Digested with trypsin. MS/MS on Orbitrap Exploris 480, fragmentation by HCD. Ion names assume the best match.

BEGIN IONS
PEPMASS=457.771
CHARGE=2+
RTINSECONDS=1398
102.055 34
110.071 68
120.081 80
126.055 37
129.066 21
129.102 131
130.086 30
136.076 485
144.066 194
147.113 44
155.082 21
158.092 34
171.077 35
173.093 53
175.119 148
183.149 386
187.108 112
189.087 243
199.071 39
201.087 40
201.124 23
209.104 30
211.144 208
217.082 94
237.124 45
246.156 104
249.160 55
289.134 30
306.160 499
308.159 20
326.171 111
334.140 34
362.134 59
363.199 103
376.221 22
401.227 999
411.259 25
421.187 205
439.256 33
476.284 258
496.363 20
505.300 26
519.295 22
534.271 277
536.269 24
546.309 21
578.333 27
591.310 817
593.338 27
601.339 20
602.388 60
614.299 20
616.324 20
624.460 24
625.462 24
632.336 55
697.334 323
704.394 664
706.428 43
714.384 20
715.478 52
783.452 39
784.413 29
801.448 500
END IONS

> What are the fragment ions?
y1 (175.119), y3 (363.199), y4 (476.284), y5 (591.310), y6 (704.394), y7 (801.448), y7 2+ (401.227), b2 (211.144), b4 (439.256), y1-NH3 (158.092), a2 (183.149), a4 (411.259), internal ST-H2O (171.077), internal ST (189.087), internal IS (201.124), internal PLD (326.171)

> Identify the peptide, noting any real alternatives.
IPLDISTR
Estimated confidence: almost certain
Next best: none